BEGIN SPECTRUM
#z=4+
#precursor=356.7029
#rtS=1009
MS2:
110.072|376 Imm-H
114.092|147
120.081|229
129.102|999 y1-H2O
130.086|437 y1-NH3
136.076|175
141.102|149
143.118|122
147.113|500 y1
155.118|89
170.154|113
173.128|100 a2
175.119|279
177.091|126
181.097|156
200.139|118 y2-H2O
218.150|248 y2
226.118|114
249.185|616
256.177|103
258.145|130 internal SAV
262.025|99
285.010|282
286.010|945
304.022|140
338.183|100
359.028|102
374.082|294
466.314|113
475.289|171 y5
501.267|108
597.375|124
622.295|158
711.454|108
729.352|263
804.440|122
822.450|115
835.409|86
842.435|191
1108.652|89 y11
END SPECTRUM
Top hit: VTDHGKPTLSAVAK
Est. probability: 90%
Molecular formula: C62H106N18O20
Mass error: -0.4 ppm
Backbone bonds with an ion: 4 of 13
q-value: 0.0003
Observed mass: 1422.782 Da

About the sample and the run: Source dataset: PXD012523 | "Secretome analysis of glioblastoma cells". The material is from Homo sapiens. The study asks which proteins glioblastoma cells secrete under hypoxia in a PERK-dependent way. Conditioned serum-free media from LN308 cells were collected after 72 h under hypoxia or normoxia, with or without the PERK inhibitor GSK2606414, and analysed by label-free shotgun proteomics. Experimental condition: strain: LN308 glioblastoma cell line; material: conditioned medium (secretome); medium: serum-free DMEM; extract: ethanol-precipitated proteins, tryptic digest. Cleavage enzyme: trypsin. These spectra were measured on Q Exactive.